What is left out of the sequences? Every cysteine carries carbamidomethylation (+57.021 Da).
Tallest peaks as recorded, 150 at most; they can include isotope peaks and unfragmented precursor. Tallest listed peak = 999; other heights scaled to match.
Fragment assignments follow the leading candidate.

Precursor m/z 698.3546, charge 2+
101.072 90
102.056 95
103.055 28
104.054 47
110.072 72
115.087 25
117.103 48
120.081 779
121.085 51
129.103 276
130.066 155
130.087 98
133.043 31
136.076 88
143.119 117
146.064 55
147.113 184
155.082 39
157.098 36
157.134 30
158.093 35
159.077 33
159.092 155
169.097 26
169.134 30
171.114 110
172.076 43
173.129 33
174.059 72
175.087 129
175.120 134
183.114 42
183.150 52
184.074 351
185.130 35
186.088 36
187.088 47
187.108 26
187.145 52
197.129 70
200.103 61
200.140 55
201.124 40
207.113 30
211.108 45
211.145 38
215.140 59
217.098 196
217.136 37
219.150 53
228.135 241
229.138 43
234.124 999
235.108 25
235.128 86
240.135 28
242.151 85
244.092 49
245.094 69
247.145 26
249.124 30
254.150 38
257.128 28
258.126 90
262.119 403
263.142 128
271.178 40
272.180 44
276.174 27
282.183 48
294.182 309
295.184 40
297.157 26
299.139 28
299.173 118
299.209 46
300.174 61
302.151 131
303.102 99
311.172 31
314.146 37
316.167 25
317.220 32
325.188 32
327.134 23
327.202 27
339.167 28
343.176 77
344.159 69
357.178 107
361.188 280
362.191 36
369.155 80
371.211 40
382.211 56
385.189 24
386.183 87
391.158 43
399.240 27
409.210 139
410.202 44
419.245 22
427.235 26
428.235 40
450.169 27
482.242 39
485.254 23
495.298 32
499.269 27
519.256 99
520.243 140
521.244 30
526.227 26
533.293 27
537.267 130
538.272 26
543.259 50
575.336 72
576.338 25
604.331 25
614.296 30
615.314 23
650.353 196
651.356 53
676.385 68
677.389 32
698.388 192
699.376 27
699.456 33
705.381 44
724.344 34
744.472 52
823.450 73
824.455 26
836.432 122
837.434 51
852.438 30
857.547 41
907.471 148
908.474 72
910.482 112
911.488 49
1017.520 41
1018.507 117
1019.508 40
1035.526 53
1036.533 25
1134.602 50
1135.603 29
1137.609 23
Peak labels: 147.11 -> y_1 +K; 294.18 -> y_2 +F; 409.21 -> y_3 +D; 537.27 -> y_4 +Q; 650.35 -> y_5 +L; 836.43 -> y_6 +W; 907.47 -> y_7 +A; 1035.53 -> y_8 +Q; 1134.60 -> y_9 +V; 262.12 -> b_2 +NF; 361.19 -> b_3 +V; 129.10 -> y_1-H2O; 130.09 -> y_1-NH3; 276.17 -> y_2-H2O; 519.26 -> y_4-H2O; 520.24 -> y_4-NH3; 410.20 -> y_6-NH3++; 1017.52 -> y_8-H2O; 1018.51 -> y_8-NH3; 245.09 -> b_2-NH3; 343.18 -> b_3-H2O; 344.16 -> b_3-NH3; 543.26 -> b_5-NH3; 234.12 -> a_2; 200.10 -> internal QA; 200.14 -> internal VQ-CO; 219.15 -> internal FV-CO; 228.14 -> internal VQ; 242.15 -> internal LQ; 244.09 -> internal QD; 247.15 -> internal FV; 258.13 -> internal AW; 299.17 -> internal VQA; 300.17 -> internal WL; 357.18 -> internal LQD; 371.21 -> internal AWL; 386.18 -> internal QAW; 485.25 -> internal VQAW; 499.27 -> internal QAWL; 101.07 -> Q immonium; 120.08 -> F immonium; 159.09 -> W immonium; 121.09 -> F immonium isotope; 229.14 -> internal VQ isotope; 235.13 -> a_2 isotope; 295.18 -> y_2 isotope; 362.19 -> b_3 isotope; 521.24 -> y_4-NH3 isotope; 538.27 -> y_4 isotope; 651.36 -> y_5 isotope; 837.43 -> y_6 isotope; 908.47 -> y_7 isotope; 1019.51 -> y_8-NH3 isotope; 1036.53 -> y_8 isotope; 1135.60 -> y_9 isotope
Call: NFVQAWLQDFK - 99%
Modified residues: none
Molecular formula: C67H94N16O17
Explained intensity: 57%
Cleavages seen: 9 of 10
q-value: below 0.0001
Species: Neurospora crassa
Measured neutral mass: 1394.695 Da

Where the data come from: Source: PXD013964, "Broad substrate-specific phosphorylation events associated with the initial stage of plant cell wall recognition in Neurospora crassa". The sample was prepared from Neurospora crassa. Conditions of this sample: strain: FGSC 2489; genotype: wild type; medium: Vogel's salts, pre-grown on 2% sucrose; treatment: D-xylose; dose: 2 mM; time: 2 minute. The peptides result from digestion with trypsin. The mass spectrometer was Q Exactive.